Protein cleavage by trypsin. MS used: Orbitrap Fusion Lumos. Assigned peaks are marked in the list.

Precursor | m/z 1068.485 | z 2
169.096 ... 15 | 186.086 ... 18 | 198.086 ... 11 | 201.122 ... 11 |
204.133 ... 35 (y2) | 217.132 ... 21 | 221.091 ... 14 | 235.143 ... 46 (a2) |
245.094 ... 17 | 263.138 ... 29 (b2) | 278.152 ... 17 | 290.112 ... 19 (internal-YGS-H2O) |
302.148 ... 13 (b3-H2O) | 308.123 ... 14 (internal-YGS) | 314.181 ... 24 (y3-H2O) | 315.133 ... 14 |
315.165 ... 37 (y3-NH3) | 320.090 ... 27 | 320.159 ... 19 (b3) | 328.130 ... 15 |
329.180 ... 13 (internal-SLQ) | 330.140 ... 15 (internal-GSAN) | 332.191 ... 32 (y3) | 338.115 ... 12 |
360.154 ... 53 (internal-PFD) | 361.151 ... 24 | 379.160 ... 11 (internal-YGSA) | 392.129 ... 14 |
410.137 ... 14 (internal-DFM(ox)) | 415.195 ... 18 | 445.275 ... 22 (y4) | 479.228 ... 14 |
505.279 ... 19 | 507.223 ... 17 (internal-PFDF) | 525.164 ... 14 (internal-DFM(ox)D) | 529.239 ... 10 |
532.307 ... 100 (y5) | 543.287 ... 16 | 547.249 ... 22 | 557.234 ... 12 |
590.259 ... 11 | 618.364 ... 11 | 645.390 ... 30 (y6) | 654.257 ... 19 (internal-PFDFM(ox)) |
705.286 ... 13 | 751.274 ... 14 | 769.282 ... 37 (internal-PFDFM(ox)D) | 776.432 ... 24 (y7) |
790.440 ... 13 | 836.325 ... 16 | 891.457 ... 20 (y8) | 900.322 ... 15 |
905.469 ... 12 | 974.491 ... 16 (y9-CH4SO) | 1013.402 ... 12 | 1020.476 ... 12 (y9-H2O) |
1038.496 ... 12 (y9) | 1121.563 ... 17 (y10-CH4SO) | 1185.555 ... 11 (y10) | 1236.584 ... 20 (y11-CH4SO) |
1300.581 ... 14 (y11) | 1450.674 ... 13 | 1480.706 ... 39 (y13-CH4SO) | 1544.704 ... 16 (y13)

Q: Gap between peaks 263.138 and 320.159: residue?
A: It works out to 57.021, which fits glycine (G) (residue mass 57.021).

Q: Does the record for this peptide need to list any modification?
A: Yes. Mods: oxidation on M11.

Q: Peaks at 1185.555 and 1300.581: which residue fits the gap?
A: The gap amounts to 115.026; the matching residue is aspartate (D) at residue mass 115.027.

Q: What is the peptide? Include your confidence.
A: VYGSANPFDFM(ox)DMISLQGK
Estimated probability: 99%